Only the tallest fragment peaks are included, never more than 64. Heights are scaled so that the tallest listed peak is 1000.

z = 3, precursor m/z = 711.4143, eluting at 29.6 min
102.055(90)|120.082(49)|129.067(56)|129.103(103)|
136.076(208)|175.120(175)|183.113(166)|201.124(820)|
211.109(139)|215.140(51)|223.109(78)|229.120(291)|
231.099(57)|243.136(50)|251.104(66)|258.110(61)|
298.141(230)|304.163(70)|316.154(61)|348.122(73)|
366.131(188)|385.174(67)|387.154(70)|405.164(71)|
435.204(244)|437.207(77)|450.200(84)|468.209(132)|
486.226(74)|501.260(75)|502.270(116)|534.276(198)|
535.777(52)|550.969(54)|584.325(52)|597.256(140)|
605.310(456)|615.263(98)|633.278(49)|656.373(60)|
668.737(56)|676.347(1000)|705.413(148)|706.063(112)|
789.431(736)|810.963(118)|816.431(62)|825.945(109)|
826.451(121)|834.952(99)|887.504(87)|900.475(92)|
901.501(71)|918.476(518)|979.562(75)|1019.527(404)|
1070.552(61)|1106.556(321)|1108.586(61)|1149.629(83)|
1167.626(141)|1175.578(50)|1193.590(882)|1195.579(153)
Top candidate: EILRPEELQLVRPAEIAR
ID confidence: 0.90
Other contenders: none in contention
Calculated mass: 2131.2113 Da
Intensity explained: 8%
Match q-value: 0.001
Observed mass: 2131.221 Da
Residues the ladder does not order: E1-I2, L3-R4, P5-R12, P13-E15, I16-A17
Matched peaks: a1 102.06, y1 175.12, a2 215.14, b2 243.14, y6 656.37, precursor-H2O^3+ 705.41, y14^2+ 810.96, b15^2+ 887.50, b17^2+ 979.56

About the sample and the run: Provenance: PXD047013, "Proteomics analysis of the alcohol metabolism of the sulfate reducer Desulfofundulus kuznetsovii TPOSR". The biological material was derived from Desulfofundulus sp. TPOSR. Recorded for this sample: strain: TPOSR (DSM 110707); genome: GCF_011393055.1; material: cells; treatment: lactate (20 mM) as electron donor; time: mid-exponential phase. The sample was digested using trypsin. Data were collected with HCD fragmentation on Orbitrap Exploris 480.